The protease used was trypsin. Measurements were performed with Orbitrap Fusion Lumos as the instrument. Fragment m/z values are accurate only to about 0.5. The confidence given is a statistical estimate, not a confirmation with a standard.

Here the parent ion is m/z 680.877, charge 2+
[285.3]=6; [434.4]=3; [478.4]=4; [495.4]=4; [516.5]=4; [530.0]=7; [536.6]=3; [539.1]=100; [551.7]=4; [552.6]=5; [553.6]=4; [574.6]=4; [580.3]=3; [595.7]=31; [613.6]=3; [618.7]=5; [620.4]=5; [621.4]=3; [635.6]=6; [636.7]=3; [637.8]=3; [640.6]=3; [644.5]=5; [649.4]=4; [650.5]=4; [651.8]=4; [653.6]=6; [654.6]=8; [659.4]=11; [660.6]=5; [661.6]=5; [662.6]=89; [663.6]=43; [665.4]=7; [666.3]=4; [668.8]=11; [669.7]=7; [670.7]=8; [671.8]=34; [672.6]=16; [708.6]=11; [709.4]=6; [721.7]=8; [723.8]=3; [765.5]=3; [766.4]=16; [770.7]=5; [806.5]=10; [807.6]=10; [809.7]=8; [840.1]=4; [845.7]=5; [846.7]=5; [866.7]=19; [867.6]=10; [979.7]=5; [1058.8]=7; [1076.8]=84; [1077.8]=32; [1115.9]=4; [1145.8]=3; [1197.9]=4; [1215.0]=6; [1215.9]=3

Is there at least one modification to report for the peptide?
No, none.

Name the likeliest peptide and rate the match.
GNLPLGTGYEIVK
Confidence: 0.99

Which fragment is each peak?
285.3	b3
478.4	b5-NH3
495.4	b5
539.1	y10++
552.6	b6
595.7	y11++
635.6	b7-H2O
653.6	b7
671.8	parent-H2O++
708.6	y6
709.4	y6 M+1
809.7	y7
845.7	a9
866.7	y8
867.6	y8 M+1
979.7	y9
1058.8	y10-H2O
1076.8	y10
1077.8	y10 M+1
1115.9	b11
1215.0	b12
1215.9	b12 M+1